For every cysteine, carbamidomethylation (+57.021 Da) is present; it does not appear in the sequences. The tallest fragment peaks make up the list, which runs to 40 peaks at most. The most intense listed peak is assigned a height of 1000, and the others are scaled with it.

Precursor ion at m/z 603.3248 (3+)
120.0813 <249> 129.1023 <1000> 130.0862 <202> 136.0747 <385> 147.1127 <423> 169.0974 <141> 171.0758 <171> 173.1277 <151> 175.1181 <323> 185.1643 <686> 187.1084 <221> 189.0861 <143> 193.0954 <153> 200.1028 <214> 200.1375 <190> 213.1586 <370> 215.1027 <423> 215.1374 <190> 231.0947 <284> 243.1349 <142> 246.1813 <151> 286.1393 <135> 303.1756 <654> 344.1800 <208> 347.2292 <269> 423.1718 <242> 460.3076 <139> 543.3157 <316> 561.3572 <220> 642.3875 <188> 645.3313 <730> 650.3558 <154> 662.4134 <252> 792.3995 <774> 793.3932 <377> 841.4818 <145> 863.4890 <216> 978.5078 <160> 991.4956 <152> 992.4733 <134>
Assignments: 147.1127 y(1) | 246.1813 y(2) | 347.2292 y(3) | 460.3076 y(4) | 561.3572 y(5) | 662.4134 y(6) | 863.4890 y(8) | 978.5078 y(9) | 200.1375 b(2) | 543.3157 b(5) | 642.3875 b(6) | 129.1023 y(1)-H2O | 130.0862 y(1)-NH3 | 344.1800 int. TEI
Assignment: AKTEIVSTDSNTTLTVK
Probability: 0.99
Elemental formula: C76H134N20O30
Calculated monoisotopic mass: 1806.9575 Da
Share of listed intensity explained: 34%
Bond coverage: 11 of 16
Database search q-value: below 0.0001
Organism: Rattus norvegicus
Probable second peptide in the scan: VDAQFGGIDQR, 2+, precursor 603.30. Ions: 175.1181 y(1) | 215.1027 b(2) | 286.1393 b(3) | 303.1756 y(2) | 645.3313 y(6) | 792.3995 y(7) | 991.4956 y(9)

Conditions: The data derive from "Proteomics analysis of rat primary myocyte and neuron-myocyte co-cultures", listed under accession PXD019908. The sample originates from Rattus norvegicus. The peptides come from proteins digested with trypsin. Note that the instrument was Q Exactive.